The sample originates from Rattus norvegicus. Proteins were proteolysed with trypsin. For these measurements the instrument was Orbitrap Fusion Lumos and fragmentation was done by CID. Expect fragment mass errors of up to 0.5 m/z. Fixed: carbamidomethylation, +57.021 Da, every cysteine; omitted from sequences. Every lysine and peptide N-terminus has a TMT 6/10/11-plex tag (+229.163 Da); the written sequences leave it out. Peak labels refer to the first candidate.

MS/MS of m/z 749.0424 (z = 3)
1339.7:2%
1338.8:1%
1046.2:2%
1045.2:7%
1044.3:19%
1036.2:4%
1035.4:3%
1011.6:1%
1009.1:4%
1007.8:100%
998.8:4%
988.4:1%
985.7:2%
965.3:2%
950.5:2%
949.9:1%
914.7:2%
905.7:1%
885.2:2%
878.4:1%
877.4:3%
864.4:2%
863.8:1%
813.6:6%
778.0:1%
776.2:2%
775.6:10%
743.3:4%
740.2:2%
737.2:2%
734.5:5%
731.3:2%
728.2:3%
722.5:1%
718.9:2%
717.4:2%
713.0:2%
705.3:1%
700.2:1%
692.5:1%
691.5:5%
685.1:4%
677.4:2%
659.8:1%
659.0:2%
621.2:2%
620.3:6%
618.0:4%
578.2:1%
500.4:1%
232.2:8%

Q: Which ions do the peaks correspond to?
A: 232.2 y2 +GR | 620.3 y6 | 864.4 y8 +DE | 685.1 y10++ +KF | 965.3 y15++ | 877.4 b6 | 618.0 b7++ +K | 813.6 b10++ +FDE | 914.7 b12++ +TT | 1007.8 b14++ +AD | 1036.2 b15++ +G | 731.3 y7-H2O | 743.3 precursor-H2O+++ | 621.2 y6 iso1 | 878.4 b6 iso1

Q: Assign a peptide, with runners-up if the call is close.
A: SCTLGEKFDETTADGR [99%]